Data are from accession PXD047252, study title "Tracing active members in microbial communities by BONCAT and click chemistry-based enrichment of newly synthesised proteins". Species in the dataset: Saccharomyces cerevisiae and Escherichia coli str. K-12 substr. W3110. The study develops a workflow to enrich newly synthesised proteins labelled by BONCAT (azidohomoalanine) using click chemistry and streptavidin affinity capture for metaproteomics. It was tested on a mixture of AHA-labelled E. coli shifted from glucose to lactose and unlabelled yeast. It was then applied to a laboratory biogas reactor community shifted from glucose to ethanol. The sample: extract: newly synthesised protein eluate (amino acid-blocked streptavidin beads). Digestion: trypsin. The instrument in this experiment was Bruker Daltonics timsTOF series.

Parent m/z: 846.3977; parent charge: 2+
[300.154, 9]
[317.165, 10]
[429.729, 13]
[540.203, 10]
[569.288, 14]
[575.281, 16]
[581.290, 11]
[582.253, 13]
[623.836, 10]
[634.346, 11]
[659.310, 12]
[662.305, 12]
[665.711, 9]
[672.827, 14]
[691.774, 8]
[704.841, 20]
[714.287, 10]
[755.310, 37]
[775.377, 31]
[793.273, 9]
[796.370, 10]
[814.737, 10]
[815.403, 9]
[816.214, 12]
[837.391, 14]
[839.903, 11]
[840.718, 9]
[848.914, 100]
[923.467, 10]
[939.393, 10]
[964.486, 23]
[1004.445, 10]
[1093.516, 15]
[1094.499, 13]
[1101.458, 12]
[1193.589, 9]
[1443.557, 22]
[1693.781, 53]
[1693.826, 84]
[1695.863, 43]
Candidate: AEGQNVEFEIQDGQK, probability 85%
Mods: none | Elemental formula: C71H110N20O28 | Intensity explained: 12% | Bonds covered: 4 of 14 | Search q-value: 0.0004 | Measured neutral mass: 1690.781 Da | Cleavage: one end was not made by the enzyme | Order not shown by the fragments: A1-V6, F8-E9, Q11-K15
Explained peaks: 575.281 -> y5, 582.253 -> b6-NH3, 837.391 -> precursor-H2O++, 964.486 -> y8, 1004.445 -> b9, 1093.516 -> y9